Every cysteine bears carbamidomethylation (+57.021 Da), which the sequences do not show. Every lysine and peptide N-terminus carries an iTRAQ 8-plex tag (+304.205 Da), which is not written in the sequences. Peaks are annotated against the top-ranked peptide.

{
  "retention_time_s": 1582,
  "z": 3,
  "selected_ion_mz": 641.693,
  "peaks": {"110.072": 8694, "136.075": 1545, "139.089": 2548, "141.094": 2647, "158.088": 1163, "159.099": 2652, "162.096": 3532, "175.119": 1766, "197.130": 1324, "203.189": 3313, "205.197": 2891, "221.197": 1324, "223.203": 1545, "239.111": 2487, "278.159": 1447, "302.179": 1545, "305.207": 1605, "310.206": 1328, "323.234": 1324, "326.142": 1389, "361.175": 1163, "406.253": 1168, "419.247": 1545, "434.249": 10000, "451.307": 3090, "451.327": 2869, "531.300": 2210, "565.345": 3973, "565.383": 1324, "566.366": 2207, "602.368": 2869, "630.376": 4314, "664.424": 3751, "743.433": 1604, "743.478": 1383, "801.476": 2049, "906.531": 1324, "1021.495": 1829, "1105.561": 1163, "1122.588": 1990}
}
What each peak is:
451.327	y1+
664.424	y3+
801.476	y4+
434.249	b1+
531.300	b2+
630.376	b3+
906.531	b5+
1122.588	b7+
406.253	a1+
602.368	a3+
239.111	internal TH
110.072	Imm-H
136.075	Imm-Y
Best match: EPVLYDTHVNK
Posterior probability: 99%
Molecular formula: C73[13C]14H139N21[15N]2O25 | Bonds covered: 7 of 10 | Source protein: Titin (TTN, A0ABI8A553) | Protein positions: 18305-18315 | Precursor neutral mass: 1922.057 Da | Order not fixed by the main ion series: L4-Y5, D6-T7, V9-N10

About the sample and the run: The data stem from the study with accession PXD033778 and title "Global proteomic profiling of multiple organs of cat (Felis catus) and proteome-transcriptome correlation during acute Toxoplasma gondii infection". Sample origin: Felis catus. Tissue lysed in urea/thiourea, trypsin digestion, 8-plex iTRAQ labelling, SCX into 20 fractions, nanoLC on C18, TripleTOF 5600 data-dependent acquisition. The sample: time: 7 days post-infection. The digesting enzyme was trypsin. Instrument = TripleTOF 5600.